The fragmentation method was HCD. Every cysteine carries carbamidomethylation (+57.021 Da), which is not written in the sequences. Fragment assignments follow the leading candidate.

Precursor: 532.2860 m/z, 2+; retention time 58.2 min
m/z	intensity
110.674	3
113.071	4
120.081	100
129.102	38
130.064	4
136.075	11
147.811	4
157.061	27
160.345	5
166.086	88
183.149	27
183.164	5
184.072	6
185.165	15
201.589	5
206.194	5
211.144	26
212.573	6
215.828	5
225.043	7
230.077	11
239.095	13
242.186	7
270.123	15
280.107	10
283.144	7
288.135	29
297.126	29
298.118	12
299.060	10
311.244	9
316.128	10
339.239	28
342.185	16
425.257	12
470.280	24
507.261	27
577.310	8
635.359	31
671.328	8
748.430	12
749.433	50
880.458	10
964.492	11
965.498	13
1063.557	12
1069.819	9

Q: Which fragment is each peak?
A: immonium F = 120.081; y1 = 166.086; int. PI-CO = 183.149; int. PI = 211.144; int. IK = 242.186; a2 = 288.135; y2 = 297.126; b2-H2O = 298.118; b2 = 316.128; int. IKP = 339.239; int. PIM = 342.185; int. KPIM = 470.280; y4 = 507.261; y5 = 635.359; b6-H2O = 749.433; prec = 1063.557

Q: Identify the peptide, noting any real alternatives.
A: EWIKPIMF
Posterior probability: 99%

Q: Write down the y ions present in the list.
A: y1, y2, y4 and y5.

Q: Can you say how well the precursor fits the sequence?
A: Theory gives m/z 532.2859; the error is then +0.2 ppm.

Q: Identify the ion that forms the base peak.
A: That's immonium F at m/z 120.081, in other words the immonium ion of phenylalanine.

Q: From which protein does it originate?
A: Phosphoribosylformylglycinamidine synthase (PFAS, O15067), residues 419 to 426.